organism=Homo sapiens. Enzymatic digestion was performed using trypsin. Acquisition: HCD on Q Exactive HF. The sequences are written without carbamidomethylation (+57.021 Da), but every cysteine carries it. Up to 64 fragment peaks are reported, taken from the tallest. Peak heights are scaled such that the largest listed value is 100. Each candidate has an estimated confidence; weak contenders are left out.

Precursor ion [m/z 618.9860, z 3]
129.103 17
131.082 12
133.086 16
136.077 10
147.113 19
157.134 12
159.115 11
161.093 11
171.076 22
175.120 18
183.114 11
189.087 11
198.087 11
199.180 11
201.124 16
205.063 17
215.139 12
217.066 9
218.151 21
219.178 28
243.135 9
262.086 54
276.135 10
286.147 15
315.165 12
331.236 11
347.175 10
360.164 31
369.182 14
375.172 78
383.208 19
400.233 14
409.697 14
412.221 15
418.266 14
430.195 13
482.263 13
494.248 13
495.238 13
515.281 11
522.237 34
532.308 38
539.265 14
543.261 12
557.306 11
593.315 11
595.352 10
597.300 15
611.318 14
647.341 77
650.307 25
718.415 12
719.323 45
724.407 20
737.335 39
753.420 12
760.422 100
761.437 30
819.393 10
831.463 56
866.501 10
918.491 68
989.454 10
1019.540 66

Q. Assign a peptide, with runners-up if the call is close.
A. {"M(ox)NLFQSVTSALDNSLAK": "99%"}

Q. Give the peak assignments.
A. 760.422 y7, 375.172 b3, 647.341 y6, 918.491 y9, 1019.540 y10, 831.463 y8, 262.086 b2, 719.323 b6-18, 737.335 b6, 532.308 y5, 522.237 b4, 650.307 b5, 171.076 internal TS-18, 218.151 y2, 147.113 y1, 129.103 y1-18, 201.124 y2-17, 418.266 y4, 494.248 a4, 430.195 internal LDNS, 315.165 y6-18^2, 515.281 y5-17, 331.236 y3, 198.087 b2-64, 161.093 internal TS-28, 189.087 internal TS, 347.175 a3, 276.135 internal FQ

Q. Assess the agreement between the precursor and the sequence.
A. Error in ppm: +9.1 (calculated m/z 618.9804).